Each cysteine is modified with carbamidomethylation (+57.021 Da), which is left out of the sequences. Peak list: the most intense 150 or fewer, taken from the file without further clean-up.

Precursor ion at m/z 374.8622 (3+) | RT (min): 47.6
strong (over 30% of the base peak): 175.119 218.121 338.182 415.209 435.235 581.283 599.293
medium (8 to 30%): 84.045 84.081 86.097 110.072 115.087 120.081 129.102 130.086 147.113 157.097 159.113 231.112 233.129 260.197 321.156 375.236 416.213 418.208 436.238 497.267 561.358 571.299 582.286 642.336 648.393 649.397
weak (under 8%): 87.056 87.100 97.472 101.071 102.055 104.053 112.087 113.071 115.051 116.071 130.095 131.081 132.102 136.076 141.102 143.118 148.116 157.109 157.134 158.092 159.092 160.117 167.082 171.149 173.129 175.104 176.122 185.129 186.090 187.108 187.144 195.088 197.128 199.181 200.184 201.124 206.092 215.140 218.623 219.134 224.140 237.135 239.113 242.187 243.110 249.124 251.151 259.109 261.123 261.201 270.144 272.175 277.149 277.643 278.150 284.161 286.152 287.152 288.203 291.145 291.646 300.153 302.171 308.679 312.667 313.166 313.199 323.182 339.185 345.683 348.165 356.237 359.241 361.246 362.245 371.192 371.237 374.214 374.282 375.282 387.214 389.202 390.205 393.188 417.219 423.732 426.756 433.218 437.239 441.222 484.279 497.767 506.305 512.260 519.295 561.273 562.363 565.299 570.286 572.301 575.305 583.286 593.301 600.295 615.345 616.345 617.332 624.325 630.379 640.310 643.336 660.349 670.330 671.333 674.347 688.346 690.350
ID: EFRPSAPYR
Posterior probability: 99%
Other candidates: none
Modifications: none
Elemental formula: C51H75N15O14
Theoretical neutral mass: 1121.5618 Da
Share of listed intensity explained: 48%
Cleavages seen: 7 of 8
From protein: 4-aminobutyrate aminotransferase, mitochondrial (Abat, P61922)
Termini: one end was not made by the enzyme
Marked peaks:
- y3, 435.235
- b3-H2O, 415.209
- y1, 175.119
- y3 2+, 218.121
- y2, 338.182
- b5-H2O, 599.293
- imm(F), 120.081
- y3 13C, 436.238
- imm(E-H2O), 84.045
- y3-NH3, 418.208
- y2-NH3, 321.156
- int PY-CO, 233.129
- y8 2+, 497.267
- b3-H2O 13C, 416.213
- imm(Y), 136.076
- b5-H2O 13C, 600.295
- b6-H2O, 670.330
- y3 2+ 13C, 218.623
- imm(R-NH3), 112.087
- y1-NH3, 158.092
- y7 2+, 423.732
- a1, 102.055
- int PY, 261.123
- y2 13C, 339.185
- y5, 593.301
- y6, 690.350
- y1-H2O, 157.109
- a2, 249.124
- y8 2+ 13C, 497.767
- b3, 433.218
- b6-H2O 13C, 671.333
- b5-H2O 2+, 300.153
- b4-H2O, 512.260
- a6, 660.349
- y3 13C2, 437.239
- b2-H2O, 259.109
- y1 13C, 176.122
- y6 2+, 345.683
- b6, 688.346

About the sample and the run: Organism: Mus musculus. Experimental condition: genotype: wild type. The protease used was trypsin. Setup: Q Exactive Plus, HCD.